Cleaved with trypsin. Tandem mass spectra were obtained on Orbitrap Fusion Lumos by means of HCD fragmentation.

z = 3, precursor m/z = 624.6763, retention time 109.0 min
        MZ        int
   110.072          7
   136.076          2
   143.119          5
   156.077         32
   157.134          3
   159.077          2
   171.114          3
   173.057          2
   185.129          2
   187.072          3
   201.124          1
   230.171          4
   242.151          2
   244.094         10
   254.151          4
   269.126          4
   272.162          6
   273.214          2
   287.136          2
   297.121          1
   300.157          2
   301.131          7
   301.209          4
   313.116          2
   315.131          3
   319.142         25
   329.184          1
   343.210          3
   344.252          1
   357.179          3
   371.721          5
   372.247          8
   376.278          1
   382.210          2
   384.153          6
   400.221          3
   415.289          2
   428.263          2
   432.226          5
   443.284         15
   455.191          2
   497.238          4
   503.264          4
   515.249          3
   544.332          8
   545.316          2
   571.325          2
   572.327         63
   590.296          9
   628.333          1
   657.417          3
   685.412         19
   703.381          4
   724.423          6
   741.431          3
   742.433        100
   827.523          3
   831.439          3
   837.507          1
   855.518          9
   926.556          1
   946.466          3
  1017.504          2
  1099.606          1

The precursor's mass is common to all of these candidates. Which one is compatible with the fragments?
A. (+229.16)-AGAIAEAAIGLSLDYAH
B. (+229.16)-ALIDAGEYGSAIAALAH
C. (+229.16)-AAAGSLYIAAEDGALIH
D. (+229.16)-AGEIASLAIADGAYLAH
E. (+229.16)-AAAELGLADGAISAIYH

Answer: E, (+229.16)-AAAELGLADGAISAIYH. Match counts for b and y ions: 3 for A, 2 for B, 4 for C, 3 for D and 17 for E.

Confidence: 99%
Fragment matches:
y1	156.077
y2	319.142
y3	432.226
y4	503.264
y5	590.296
y6	703.381
y8	831.439
y9	946.466
y10	1017.504
b1	301.209
b2	372.247
b3	443.284
b4	572.327
b5	685.412
b6	742.433
b7	855.518
b8	926.556
y2-18	301.131
b6-18	724.423
b7-18	837.507
a1	273.214
a2	344.252
a3	415.289
a4	544.332
a5	657.417
a7	827.523
LG-28 internal	143.119
LA-28 internal	157.134
SA internal	159.077
LG internal	171.114
DG internal	173.057
LA internal	185.129
AD internal	187.072
IS internal	201.124
GLA internal	242.151
ADG internal	244.094
AIS-18 internal	254.151
AIS internal	272.162
ELG internal	300.157
ADGA internal	315.131
GAIS internal	329.184
GLAD internal	357.179
Imm-H	110.072
Imm-Y	136.076
tag ion	230.171